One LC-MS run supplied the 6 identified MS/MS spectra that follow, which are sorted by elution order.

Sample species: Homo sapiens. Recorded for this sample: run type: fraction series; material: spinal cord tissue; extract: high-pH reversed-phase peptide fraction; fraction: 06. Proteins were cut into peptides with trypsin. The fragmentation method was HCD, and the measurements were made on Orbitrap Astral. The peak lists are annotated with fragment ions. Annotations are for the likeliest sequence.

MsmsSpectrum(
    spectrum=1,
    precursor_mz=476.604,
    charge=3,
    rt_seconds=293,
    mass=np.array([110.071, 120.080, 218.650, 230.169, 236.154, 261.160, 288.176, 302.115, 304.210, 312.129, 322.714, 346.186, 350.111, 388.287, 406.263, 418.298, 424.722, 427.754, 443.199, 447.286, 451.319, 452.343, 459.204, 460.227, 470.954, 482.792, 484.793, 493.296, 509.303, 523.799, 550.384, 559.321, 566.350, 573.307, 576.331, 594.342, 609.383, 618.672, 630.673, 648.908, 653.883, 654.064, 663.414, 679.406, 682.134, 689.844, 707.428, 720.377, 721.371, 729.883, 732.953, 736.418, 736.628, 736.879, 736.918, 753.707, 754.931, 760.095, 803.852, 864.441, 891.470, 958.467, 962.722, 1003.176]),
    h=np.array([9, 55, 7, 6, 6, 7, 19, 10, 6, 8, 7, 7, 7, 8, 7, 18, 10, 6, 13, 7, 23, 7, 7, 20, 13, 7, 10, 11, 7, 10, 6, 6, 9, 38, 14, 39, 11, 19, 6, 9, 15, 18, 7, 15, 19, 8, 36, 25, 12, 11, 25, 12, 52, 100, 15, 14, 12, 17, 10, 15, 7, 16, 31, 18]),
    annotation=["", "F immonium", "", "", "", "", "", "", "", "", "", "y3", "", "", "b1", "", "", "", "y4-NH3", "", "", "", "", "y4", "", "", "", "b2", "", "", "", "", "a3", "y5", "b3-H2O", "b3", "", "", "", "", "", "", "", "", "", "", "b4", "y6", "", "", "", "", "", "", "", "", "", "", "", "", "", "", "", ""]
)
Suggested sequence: [+304.2071]-TSTIFLNGNR isolated at M+1 [99%]
Neutral mass: 1426.790 Da (M+1 peak)
Order taken from the database: G8-R10

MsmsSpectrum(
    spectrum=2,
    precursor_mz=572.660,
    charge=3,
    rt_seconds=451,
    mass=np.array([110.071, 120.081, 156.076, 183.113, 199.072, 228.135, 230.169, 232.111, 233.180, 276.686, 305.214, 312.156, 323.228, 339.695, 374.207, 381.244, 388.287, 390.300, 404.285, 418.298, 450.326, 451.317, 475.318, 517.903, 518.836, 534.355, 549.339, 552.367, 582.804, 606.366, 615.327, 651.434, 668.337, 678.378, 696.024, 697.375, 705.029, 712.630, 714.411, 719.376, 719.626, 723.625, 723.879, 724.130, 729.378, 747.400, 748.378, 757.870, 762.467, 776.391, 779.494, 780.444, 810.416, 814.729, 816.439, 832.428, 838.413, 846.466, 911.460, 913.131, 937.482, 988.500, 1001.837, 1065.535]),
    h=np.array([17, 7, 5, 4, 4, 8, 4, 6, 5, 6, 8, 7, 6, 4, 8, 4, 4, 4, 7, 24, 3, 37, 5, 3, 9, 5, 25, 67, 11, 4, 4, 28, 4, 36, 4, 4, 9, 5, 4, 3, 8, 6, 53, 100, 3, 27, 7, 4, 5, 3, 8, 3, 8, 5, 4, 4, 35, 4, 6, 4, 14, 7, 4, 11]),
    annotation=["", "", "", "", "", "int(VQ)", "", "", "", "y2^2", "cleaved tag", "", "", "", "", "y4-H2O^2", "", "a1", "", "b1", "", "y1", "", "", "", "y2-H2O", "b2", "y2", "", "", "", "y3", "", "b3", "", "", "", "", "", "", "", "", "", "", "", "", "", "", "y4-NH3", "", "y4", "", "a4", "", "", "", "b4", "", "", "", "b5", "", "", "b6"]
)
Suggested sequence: [+304.2071]-LMEC[+57.0215]VQVTK[+304.2071] [99%]
Neutral mass: 1714.958 Da
Order taken from the database: none

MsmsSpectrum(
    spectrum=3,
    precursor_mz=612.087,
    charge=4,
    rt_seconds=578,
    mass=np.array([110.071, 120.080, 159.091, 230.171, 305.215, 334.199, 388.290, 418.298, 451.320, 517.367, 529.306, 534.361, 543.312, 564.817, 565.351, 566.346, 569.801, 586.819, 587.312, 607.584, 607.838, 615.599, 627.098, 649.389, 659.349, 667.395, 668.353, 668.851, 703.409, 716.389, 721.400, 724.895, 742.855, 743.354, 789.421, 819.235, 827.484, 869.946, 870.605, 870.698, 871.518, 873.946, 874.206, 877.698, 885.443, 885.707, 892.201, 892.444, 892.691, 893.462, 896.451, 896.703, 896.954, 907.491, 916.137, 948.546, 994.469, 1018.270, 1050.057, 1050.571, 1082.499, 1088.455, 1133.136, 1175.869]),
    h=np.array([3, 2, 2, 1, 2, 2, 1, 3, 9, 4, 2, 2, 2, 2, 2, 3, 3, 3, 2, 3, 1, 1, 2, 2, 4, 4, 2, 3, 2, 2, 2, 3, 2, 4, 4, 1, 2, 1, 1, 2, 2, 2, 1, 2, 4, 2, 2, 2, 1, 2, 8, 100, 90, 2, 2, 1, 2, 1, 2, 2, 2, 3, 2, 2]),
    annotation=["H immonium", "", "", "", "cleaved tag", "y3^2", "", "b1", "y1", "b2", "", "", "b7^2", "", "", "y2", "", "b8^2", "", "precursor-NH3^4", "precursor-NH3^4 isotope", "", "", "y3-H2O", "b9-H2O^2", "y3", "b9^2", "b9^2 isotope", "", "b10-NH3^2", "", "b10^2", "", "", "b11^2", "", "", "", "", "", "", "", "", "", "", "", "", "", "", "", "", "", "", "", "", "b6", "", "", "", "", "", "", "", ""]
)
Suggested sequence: [+304.2071]-LVPYGNHSYLESLTDK[+304.2071] isolated at M+1 [99%]
Neutral mass: 2444.319 Da (M+1 peak)
Order taken from the database: P3-N6, S12-L13

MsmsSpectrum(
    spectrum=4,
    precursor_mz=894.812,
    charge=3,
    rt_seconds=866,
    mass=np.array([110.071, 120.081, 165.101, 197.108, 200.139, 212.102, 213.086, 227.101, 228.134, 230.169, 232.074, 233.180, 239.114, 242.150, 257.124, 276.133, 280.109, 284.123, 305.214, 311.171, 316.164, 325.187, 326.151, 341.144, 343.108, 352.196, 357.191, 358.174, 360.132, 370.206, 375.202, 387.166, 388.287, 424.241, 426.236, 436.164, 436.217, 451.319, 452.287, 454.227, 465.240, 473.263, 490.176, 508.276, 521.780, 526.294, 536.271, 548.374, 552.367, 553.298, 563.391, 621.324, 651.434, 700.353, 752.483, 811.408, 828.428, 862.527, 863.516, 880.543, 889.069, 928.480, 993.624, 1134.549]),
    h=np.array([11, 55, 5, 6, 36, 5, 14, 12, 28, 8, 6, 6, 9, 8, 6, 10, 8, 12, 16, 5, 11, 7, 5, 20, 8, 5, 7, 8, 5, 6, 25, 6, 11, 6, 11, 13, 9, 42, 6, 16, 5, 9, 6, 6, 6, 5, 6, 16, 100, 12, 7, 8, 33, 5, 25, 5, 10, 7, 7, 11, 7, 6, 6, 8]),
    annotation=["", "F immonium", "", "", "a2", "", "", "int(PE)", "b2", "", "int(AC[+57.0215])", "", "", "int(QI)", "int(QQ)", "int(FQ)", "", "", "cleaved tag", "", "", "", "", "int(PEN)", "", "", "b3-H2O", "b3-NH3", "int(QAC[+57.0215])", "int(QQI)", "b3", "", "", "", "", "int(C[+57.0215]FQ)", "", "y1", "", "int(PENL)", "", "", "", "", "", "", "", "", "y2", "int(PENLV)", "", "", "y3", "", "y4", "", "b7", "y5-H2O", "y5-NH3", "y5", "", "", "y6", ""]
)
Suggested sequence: NLFPENLVQAC[+57.0215]FQQIQTVTK[+304.2071] [90%]
Neutral mass: 2681.414 Da
Order taken from the database: N1-L2, P4-L7, V8-Q14

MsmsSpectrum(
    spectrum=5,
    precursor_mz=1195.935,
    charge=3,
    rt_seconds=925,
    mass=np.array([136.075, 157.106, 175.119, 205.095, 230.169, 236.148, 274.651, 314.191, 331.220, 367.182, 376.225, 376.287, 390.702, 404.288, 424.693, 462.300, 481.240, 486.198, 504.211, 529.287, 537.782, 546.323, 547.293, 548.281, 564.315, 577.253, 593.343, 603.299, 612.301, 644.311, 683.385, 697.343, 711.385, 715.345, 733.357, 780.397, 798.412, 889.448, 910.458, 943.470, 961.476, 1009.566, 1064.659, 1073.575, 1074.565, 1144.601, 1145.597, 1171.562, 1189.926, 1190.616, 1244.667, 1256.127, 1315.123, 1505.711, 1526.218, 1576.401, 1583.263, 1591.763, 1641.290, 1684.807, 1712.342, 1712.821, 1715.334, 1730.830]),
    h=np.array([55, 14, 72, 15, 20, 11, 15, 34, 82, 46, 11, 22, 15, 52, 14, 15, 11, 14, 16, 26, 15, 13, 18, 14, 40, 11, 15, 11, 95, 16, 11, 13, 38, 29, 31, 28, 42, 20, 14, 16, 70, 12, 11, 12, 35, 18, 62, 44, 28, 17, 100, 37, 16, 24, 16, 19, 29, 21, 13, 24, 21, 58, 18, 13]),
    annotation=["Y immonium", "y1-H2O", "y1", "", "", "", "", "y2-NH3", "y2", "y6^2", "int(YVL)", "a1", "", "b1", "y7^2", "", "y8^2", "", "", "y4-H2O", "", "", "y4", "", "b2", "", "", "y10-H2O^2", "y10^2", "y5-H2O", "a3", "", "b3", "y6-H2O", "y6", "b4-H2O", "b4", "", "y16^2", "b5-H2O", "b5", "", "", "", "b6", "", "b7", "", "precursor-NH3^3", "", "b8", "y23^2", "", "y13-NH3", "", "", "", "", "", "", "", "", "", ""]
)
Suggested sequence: [+304.2071]-VC[+57.0215]FSYIAVPSSYSPTVALDYVLDADTDRR isolated at M+1 [99%]
Neutral mass: 3584.783 Da (M+1 peak)
Order taken from the database: P9-S13, P14-D19, Y20-V21, A24-D25, T26-D27

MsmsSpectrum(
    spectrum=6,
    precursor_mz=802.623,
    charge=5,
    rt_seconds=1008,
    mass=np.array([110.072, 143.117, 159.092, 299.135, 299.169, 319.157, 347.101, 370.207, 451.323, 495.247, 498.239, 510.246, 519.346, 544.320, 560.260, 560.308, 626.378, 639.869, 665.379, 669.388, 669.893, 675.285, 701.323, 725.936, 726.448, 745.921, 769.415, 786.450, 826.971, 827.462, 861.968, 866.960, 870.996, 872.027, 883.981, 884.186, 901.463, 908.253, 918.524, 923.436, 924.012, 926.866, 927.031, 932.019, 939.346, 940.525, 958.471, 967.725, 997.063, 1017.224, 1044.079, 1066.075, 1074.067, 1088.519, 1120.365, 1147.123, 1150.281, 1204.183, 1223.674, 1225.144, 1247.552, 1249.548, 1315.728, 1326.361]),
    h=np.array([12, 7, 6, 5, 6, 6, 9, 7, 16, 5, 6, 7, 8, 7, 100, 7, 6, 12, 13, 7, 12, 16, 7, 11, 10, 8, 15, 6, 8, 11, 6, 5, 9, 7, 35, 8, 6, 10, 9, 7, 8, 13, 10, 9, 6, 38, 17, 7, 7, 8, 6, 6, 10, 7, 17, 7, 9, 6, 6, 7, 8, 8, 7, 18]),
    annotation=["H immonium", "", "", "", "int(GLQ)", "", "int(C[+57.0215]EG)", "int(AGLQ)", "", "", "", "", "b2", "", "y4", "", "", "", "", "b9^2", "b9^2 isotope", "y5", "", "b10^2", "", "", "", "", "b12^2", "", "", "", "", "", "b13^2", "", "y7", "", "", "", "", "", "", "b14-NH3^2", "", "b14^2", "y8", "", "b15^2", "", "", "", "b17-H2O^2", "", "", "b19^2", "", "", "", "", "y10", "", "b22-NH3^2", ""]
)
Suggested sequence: [+304.2071]-TLPTLQELHLSDNLLGDAGLQLLC[+57.0215]EGLLDPQC[+57.0215]R isolated at M+2 [90%]
Neutral mass: 4008.079 Da (M+2 peak)
Order taken from the database: T1-L2, P3-H9, S11-D12, G16-G19, L20-L23, C24-E25, P30-R33